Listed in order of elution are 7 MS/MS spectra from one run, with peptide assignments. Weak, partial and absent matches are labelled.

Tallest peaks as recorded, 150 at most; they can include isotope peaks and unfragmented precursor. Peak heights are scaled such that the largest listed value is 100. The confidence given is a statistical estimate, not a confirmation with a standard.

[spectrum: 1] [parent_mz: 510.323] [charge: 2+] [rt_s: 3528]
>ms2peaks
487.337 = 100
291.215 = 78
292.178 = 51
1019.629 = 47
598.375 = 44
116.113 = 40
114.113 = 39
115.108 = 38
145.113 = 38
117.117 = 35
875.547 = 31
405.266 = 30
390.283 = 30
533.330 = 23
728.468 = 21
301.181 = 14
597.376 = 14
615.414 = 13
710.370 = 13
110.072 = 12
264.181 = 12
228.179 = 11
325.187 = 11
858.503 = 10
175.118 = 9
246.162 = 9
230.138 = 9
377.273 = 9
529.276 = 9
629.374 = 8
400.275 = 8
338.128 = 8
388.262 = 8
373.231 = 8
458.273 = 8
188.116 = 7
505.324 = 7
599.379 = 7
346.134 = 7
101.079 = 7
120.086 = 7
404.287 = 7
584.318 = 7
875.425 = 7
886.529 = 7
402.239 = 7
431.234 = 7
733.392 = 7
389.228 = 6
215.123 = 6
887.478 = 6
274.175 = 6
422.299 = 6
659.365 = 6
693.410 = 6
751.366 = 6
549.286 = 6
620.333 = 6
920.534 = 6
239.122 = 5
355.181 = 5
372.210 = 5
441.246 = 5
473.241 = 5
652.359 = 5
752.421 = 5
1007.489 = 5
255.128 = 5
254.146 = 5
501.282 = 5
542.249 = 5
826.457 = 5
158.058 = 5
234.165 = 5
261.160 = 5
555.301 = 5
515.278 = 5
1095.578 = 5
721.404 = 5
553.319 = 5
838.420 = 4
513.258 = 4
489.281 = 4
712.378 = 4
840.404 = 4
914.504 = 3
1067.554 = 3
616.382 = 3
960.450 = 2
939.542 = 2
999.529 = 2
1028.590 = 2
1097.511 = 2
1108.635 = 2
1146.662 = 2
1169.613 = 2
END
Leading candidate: no peptide assigned

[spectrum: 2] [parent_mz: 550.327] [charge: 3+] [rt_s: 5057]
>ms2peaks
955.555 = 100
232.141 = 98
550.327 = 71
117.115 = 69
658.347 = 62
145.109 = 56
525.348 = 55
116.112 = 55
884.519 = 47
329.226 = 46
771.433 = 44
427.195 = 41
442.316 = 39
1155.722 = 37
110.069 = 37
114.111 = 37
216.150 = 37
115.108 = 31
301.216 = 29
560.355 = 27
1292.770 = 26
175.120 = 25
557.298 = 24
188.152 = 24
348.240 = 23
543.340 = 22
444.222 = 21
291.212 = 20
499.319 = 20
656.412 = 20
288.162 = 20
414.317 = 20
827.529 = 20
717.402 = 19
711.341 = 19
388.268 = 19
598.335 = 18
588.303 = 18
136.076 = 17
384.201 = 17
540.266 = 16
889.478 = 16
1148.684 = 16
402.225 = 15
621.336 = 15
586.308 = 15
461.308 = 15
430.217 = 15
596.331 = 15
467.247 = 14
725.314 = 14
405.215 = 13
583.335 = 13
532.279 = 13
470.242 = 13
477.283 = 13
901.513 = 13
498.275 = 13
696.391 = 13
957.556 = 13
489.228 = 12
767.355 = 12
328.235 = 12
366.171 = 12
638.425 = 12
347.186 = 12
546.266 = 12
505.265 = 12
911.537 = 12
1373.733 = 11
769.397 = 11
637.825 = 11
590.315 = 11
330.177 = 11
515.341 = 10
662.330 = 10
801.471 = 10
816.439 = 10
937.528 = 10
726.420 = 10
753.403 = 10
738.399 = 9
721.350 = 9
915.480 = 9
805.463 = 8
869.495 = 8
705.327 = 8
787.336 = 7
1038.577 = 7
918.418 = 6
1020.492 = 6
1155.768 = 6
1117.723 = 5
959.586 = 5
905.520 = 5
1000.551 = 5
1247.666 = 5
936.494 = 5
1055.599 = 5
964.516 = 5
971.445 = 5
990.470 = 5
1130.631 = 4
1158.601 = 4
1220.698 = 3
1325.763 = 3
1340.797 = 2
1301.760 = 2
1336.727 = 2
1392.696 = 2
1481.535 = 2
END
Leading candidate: not identified

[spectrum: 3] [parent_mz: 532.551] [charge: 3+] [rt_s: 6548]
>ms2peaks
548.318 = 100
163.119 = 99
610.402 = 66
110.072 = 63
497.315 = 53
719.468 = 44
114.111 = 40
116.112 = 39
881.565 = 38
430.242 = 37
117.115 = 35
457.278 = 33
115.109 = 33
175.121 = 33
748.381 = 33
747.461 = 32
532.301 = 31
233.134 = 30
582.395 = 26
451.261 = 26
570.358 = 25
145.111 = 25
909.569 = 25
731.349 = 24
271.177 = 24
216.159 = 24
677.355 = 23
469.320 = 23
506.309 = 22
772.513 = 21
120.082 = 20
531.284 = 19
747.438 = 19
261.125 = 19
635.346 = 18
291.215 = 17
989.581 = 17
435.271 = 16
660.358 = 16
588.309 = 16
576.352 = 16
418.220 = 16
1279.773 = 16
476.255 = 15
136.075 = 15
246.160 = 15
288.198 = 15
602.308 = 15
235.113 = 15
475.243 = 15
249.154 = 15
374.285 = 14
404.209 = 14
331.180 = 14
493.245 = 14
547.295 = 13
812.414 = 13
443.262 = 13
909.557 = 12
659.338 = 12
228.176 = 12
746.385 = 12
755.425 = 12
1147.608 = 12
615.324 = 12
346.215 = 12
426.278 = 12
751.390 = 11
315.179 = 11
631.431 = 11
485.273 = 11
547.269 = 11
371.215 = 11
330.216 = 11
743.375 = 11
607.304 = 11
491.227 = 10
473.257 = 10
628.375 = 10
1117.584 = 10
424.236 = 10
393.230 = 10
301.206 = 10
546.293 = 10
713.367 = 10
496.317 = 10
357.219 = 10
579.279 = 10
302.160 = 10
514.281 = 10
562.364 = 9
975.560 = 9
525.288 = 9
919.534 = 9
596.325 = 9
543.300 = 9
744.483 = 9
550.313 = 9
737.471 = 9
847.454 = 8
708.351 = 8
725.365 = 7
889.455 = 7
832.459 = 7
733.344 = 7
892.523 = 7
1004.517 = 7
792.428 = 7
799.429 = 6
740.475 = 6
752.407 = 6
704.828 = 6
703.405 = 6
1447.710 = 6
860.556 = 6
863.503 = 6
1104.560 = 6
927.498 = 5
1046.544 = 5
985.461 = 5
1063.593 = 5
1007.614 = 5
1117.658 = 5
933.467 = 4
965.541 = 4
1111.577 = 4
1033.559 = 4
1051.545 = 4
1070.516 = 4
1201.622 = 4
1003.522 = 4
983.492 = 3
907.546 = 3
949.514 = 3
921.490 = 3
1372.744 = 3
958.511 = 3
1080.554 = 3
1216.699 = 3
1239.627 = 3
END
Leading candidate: unassigned

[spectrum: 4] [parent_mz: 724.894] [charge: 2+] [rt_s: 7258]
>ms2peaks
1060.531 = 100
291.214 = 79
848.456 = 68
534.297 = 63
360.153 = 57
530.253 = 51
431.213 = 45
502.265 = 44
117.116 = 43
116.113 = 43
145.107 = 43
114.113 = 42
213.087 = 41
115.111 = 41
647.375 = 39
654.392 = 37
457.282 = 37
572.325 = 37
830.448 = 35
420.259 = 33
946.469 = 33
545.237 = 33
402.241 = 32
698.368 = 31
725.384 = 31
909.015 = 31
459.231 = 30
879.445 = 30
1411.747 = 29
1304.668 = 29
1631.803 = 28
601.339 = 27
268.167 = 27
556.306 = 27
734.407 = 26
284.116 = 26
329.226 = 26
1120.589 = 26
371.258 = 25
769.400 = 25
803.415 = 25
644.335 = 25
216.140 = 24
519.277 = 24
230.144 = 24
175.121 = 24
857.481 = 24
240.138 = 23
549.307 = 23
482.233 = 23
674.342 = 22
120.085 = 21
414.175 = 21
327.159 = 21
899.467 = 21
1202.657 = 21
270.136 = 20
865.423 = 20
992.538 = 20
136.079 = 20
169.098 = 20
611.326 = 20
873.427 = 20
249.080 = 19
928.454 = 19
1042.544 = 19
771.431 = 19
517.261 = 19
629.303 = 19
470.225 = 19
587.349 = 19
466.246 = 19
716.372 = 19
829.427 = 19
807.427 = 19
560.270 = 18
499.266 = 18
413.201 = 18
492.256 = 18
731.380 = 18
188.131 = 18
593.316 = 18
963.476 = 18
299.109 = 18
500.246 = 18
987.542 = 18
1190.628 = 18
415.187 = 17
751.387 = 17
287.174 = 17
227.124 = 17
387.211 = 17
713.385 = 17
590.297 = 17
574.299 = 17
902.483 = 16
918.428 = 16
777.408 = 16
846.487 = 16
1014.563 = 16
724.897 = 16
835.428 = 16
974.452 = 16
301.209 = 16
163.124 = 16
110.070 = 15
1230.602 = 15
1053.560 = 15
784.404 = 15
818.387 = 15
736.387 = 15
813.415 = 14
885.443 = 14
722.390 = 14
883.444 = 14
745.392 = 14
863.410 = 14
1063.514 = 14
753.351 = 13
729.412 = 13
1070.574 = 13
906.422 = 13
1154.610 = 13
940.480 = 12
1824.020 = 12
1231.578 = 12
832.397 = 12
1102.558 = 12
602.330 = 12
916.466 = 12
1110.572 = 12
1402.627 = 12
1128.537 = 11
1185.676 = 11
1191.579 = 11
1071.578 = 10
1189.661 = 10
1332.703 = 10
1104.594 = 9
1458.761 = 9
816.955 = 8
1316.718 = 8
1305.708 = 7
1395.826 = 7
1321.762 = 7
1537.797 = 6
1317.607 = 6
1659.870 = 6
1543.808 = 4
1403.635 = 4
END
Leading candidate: unassigned

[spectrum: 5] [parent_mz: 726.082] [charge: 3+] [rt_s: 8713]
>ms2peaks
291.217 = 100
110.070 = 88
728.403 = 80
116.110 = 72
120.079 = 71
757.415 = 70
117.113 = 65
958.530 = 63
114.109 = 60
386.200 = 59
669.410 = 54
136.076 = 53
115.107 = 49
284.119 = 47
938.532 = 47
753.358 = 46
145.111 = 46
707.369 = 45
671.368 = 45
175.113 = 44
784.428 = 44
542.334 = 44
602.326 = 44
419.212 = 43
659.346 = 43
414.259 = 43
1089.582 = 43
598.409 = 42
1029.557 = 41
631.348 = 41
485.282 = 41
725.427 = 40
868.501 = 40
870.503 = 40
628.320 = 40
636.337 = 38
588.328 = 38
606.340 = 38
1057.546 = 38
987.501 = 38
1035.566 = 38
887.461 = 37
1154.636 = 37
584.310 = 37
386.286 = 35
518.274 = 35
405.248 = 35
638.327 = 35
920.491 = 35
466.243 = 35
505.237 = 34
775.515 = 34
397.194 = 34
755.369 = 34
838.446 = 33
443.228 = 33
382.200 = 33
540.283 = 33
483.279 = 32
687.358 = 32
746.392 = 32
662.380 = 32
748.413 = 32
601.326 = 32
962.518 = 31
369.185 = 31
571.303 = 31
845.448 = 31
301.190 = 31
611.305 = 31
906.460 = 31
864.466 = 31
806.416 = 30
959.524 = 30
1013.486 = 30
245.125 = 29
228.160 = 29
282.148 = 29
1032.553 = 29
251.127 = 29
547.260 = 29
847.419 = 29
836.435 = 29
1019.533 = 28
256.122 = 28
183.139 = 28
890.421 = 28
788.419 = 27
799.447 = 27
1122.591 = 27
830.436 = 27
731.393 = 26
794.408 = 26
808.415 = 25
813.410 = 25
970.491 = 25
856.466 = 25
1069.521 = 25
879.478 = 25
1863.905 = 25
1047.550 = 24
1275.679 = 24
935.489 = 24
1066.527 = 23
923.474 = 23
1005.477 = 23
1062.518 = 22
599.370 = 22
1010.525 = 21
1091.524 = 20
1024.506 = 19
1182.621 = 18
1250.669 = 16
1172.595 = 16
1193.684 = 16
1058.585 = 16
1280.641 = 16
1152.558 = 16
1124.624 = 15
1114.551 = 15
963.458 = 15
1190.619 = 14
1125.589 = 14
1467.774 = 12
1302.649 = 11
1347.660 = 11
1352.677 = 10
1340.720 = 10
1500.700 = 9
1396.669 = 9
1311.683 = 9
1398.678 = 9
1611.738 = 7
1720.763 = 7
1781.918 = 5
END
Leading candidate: no reliable match

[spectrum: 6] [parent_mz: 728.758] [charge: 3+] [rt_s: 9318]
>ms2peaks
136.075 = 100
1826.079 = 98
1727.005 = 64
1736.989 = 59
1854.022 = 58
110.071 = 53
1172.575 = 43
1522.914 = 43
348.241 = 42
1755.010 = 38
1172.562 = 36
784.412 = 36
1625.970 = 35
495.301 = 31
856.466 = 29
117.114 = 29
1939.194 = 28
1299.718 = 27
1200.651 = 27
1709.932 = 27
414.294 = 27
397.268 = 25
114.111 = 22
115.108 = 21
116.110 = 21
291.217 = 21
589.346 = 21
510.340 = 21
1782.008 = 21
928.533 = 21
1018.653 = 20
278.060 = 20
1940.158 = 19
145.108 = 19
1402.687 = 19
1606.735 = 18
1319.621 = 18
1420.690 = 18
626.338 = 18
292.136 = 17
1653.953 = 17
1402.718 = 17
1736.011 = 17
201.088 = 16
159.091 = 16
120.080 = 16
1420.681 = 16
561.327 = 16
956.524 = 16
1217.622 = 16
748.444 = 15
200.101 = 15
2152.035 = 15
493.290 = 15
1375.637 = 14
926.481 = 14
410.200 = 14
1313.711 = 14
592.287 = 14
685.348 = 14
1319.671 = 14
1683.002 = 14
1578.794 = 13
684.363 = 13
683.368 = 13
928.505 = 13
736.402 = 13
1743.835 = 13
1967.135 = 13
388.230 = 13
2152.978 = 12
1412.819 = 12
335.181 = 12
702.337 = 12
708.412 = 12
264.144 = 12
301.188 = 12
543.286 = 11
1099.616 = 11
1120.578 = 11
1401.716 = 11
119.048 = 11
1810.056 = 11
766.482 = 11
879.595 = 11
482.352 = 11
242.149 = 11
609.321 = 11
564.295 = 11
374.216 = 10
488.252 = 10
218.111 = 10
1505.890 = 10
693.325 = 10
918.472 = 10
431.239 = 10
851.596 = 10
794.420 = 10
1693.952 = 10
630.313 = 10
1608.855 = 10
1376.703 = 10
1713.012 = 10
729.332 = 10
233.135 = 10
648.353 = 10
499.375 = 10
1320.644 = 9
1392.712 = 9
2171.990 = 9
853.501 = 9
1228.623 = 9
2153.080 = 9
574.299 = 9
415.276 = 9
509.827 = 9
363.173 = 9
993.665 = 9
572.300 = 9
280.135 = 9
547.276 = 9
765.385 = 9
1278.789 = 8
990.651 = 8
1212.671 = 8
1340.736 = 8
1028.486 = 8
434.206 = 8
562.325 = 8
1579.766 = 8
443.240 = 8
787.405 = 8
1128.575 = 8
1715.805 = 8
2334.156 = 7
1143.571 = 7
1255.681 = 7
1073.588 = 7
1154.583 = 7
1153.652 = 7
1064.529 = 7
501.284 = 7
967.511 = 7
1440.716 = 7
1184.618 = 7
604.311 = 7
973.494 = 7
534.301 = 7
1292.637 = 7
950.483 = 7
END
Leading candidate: (itraq4)-IRIPAALRPYLGGMTVIQA
Est. probability: 0.50
Annotated peaks:
218.111,y2
414.294,b2
348.241,b5^2
879.595,b7
1522.914,b13
1653.953,b14
1755.010,b15
1967.135,b17
200.101,y2-H2O
201.088,y2-NH3
702.337,y7-NH3
736.402,y14-H2O^2
397.268,b2-NH3
510.340,b3-NH3
1018.653,b8-NH3
509.827,b8-NH3^2
1278.789,b10-NH3
1505.890,b13-NH3
1736.989,b15-H2O
499.375,a3
1625.970,a14
1727.005,a15
136.075,imm(Y)
145.108,tag ion
114.111,reporter ion
115.108,reporter ion
116.110,reporter ion
117.114,reporter ion

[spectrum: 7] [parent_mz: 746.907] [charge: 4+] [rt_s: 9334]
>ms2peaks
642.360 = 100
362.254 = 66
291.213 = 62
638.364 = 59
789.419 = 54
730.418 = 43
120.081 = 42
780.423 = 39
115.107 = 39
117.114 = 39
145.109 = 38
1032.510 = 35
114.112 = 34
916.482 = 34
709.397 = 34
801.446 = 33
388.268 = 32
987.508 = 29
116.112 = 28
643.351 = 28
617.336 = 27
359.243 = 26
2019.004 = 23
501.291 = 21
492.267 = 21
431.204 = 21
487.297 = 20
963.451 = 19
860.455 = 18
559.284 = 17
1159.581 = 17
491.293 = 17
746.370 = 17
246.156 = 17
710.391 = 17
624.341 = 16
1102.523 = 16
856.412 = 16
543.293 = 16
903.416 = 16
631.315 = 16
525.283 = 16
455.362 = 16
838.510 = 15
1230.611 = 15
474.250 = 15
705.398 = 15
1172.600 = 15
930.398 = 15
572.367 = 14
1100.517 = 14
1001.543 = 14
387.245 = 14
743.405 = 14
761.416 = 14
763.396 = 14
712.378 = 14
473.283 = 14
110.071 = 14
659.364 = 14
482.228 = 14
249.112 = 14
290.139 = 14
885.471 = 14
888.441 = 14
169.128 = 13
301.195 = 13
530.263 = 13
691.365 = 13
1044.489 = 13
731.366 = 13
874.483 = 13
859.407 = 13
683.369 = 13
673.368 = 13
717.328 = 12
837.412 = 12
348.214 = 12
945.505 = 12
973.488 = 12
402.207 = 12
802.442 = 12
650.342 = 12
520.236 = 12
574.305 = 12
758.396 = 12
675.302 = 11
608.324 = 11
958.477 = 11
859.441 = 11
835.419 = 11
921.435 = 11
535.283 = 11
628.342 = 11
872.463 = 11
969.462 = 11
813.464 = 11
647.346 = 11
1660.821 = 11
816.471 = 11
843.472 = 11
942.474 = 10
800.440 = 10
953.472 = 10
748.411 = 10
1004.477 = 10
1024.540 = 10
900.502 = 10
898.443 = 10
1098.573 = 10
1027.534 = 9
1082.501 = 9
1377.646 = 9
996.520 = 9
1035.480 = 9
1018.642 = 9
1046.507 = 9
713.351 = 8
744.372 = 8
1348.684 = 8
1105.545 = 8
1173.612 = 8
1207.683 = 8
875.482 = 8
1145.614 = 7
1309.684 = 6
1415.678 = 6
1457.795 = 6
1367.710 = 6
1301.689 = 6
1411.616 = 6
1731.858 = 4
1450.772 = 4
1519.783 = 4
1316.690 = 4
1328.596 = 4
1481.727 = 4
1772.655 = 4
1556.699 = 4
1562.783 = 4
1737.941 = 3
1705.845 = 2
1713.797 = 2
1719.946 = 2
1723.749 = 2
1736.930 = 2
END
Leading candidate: no reliable match

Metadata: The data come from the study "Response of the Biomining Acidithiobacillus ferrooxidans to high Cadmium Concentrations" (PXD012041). The sample originates from Acidithiobacillus ferrooxidans ATCC 53993. Experimental condition: strain: ATCC 53993; material: cells; itraq mix: control (114), adapted to 100 mM CdSO4 (115), 60 min shock in 75 mM CdSO4 (116). Enzymatic digestion was performed using trypsin. The mass spectrometer was TripleTOF 5600.